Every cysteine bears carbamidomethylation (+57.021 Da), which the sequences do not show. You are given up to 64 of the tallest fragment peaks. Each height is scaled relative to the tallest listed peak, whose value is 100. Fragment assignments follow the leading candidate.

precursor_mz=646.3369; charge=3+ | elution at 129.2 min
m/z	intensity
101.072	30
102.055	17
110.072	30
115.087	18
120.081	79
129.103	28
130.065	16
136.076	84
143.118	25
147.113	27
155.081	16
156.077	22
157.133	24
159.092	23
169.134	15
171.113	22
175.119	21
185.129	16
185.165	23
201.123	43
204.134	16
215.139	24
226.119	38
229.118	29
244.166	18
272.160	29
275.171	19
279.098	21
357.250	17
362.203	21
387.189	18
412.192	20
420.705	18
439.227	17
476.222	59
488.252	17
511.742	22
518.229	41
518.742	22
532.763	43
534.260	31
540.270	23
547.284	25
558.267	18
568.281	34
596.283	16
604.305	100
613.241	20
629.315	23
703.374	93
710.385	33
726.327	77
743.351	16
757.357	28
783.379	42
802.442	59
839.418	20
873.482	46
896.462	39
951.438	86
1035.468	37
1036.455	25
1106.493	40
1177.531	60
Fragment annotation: imm(Q) = 101.072 | imm(H) = 110.072 | y1-H2O = 129.103 | y1 = 147.113 | y2 = 204.134 | y3 = 275.171 | y4 = 362.203 | b7^2 = 412.192 | b8^2 = 476.222 | b9^2 = 532.763 | y6 = 547.284 | b10^2 = 568.281 | y7 = 604.305 | b5 = 613.241 | y8 = 703.374 | b6 = 726.327 | y9 = 802.442 | y10 = 873.482 | b8 = 951.438
Ranking:
1. SCHLDLPQIAVVGGQSAGK, near certain
Calculated monoisotopic mass: 1935.9836 Da
Mass error: +2.7 ppm
Intensity explained: 40%
Backbone bonds with an ion: 13 of 18
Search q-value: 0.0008
Measured neutral mass: 1935.989 Da
Order not shown by the fragments: S1-D5, G14-Q15

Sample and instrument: Automated in-StageTip (PreOmics iST) lysis, reduction and alkylation at 95 °C, trypsin/LysC digestion; eukaryotic peptides fractionated into 8 high-pH reversed-phase fractions; nanoLC on uPAC micropillar columns, label-free DDA on Q Exactive HF-X. Conditions of this sample: organism: Gallus gallus; fraction: high-pH fraction 7. Digestion: trypsin. For these spectra the fragmentation method was HCD.